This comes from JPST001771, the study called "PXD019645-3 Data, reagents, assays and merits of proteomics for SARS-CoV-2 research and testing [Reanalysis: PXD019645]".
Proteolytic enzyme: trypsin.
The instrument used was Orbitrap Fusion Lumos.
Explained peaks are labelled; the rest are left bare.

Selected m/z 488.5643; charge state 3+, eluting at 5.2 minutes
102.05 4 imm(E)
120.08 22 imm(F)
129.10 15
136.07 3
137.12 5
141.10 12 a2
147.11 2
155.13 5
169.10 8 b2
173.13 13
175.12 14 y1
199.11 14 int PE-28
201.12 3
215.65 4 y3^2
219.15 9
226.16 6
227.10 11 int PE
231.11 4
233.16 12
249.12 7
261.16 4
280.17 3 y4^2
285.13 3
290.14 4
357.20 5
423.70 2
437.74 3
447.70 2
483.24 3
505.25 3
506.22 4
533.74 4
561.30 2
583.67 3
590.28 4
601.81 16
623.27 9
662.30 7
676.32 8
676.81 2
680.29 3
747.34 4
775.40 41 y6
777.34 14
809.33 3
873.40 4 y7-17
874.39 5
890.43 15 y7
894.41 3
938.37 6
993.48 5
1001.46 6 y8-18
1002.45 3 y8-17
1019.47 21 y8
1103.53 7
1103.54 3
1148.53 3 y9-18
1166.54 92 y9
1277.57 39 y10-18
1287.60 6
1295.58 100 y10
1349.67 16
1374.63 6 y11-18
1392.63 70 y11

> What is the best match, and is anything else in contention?
APEFEDSEEVRR
Chance of being right: 0.99
Other possibilities: none

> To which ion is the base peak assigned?
Peak m/z 1295.58 -> y10: the last 10 residues (EFEDSEEVRR), charge 1+.

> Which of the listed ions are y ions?
y1, y3, y4, y6, y7, y8, y9, y10 and y11.

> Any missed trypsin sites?
1 skipped, after R11.